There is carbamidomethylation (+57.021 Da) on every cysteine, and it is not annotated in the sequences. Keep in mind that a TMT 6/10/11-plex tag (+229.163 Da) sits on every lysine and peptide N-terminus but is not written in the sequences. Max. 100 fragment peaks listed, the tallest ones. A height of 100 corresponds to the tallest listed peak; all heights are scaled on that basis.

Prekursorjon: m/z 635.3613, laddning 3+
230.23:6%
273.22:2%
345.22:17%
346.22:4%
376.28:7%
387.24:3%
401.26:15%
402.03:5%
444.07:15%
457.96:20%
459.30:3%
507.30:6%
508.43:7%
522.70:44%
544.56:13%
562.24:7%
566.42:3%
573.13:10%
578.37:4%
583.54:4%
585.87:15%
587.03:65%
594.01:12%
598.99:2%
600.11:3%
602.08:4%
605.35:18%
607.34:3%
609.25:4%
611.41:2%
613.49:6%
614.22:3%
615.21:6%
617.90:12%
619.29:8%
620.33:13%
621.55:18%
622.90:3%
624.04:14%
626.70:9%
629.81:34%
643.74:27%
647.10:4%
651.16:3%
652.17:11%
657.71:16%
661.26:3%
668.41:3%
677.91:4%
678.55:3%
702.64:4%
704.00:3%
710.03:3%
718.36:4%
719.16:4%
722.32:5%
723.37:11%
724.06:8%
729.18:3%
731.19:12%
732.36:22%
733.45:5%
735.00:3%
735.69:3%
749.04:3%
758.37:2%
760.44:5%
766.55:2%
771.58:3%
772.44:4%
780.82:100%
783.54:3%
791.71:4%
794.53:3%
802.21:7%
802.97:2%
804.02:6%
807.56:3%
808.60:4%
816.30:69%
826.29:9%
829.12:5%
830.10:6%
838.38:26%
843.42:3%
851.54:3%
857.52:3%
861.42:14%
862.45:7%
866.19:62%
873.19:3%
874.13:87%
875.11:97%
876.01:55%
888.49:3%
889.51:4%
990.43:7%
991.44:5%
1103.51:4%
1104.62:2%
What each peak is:
- 459.30: y4
- 619.29: y5
- 732.36: y6
- 861.42: y7
- 990.43: y8
- 1103.51: y9
- 731.19: y10 2+
- 401.26: b3 2+
- 457.96: b4 2+
- 522.70: b5 2+
- 587.03: b6 2+
- 643.74: b7 2+
- 723.37: b8 2+
- 816.30: b10 2+
- 783.54: b3-H2O
- 345.22: y3 or b1
- 780.82: y11 2+ or b9 2+
- 733.45: y6 M+1
- 862.45: y7 M+1
- 991.44: y8 M+1
- 1104.62: y9 M+1
Peptide call: DVKIEEICNAVR
P(correct): 0.99
Other possibilities: nothing close
PTMs: only the fixed ones
Formula: C76[13C]8H144N20[15N]2O25S
Monoisotopic mass: 1903.0603 Da
Precursor mass error: +0.9 ppm
Matched intensity: 37%
Bonds covered: 8 of 11
Protein match: RNA-binding protein MRN1 (MRN1, Q08925)
Protein positions: 441-452

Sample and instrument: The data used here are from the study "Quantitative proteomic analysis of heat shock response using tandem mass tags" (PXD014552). This one is from Saccharomyces cerevisiae. Yeast proteome changes during the heat shock response were quantified with TMT 2-plex labelling to assess the precision of peptide-level quantitation using multinotch MS3. Each labelled mix combines two conditions, was fractionated by basic-pH reversed-phase chromatography, and was analysed as a series of fractions; three such experiments were run. Fragments were measured at unit resolution, so match them within 0.5 m/z.